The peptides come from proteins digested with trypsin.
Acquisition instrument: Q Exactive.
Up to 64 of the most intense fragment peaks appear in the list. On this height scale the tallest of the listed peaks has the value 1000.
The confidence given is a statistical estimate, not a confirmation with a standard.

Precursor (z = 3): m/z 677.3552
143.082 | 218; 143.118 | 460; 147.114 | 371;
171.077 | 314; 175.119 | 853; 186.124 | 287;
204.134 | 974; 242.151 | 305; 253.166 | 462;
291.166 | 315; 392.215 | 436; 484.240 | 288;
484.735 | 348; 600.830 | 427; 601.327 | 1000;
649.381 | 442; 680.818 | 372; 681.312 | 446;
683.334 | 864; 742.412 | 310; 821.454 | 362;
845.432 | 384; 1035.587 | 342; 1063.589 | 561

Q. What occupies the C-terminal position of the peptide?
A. Lysine, written K.

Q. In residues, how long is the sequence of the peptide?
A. The peptide is 18 residues long.

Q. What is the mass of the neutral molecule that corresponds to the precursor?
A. M = (m/z − 1.00728) × 3 = 2029.044 Da.

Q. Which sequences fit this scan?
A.
  LRAPPNATLEHFYQTSGK (99%)

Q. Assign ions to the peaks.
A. y1 = 147.114; y2 = 204.134; y3 = 291.166; y4 = 392.215; y6 = 683.334; y8++ = 484.240; y15++ = 845.432; b6 = 649.381; b8 = 821.454; b10 = 1063.589; b11++ = 600.830; y2-H2O = 186.124; b2-NH3 = 253.166

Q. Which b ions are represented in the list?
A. b6, b8, b10 and b11.

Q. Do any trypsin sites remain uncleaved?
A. Missed after R2; count 1.

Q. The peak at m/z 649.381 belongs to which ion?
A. The peak at m/z 649.381 is b6: the first 6 residues (LRAPPN), charge 1+.

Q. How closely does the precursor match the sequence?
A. By calculation the m/z is 677.3533, which means an error of +2.8 ppm.